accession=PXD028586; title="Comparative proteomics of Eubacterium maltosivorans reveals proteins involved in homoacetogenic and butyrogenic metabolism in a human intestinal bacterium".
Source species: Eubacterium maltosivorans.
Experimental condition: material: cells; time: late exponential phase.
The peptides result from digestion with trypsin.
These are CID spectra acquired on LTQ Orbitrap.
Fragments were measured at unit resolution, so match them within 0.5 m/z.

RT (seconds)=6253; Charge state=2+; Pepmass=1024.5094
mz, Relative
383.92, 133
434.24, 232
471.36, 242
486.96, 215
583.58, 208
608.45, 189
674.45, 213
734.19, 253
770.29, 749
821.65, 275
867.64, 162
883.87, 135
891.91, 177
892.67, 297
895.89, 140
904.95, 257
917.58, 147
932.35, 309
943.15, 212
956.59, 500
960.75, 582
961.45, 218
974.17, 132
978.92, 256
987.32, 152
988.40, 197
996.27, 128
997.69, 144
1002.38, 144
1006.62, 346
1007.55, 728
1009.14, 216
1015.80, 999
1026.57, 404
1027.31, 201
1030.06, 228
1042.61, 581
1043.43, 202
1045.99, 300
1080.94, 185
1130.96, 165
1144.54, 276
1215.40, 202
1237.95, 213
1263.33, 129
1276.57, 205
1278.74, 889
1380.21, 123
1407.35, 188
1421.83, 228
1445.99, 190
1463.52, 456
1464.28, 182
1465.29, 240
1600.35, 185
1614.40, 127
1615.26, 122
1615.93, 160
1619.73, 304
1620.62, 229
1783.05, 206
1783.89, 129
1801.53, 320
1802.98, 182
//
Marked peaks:
434.24 → y3
770.29 → b8
891.91 → y15++ or b16-H2O++
917.58 → b9
960.75 → y16++
1015.80 → precursor-H2O++
1144.54 → b11
1278.74 → y10
1463.52 → y12
1619.73 → y14
1620.62 → y14 isotope
1783.05 → y15
1783.89 → y15 isotope
What it could be:
1. AGHYGVGQFNINNLEWTK, 0.90
Modifications: none; Molecular formula: C93H134N26O27; Error: +6.4 ppm; Explained intensity: 32%; Cleavages seen: 8 of 17; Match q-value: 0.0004; Taxon: Eubacterium maltosivorans; Order not fixed by the main ion series: A1-G2, G5-V6, G7-Q8, N10-I11, N12-E15, W16-K18